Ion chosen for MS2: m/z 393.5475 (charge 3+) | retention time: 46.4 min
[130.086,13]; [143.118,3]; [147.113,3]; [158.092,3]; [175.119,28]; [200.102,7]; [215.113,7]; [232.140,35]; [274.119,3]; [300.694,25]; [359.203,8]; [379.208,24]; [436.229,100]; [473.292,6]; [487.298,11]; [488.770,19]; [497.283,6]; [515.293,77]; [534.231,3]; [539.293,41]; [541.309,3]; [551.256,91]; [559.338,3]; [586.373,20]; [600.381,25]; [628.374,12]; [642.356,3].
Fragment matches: 175.119 = y1+ +R | 232.140 = y2+ +G | 379.208 = y3+ +F | 436.229 = y4+ +G | 551.256 = y5+ +N[Deamidated] | 488.770 = y9++ | 539.293 = y10++ +T | 359.203 = b3+ +TTR | 515.293 = b5+ +VG | 628.374 = b6+ +I | 158.092 = y1-NH3+ | 215.113 = y2-NH3+ | 534.231 = y5-NH3+ | 497.283 = b5-H2O+ | 487.298 = a5+ | 600.381 = a6+
Peptide candidates: {"TTRVGIN[Deamidated]GFGR": "very high, 99%"}
Modifications: deamidation on N7 | Molecular formula: C50H83N17O16 | Calculated mass: 1177.6204 Da | Intensity explained: 84% | Bonds covered: 9 of 10 | Observed mass: 1177.621 Da

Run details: enzyme=trypsin. Analysis was carried out on Q Exactive.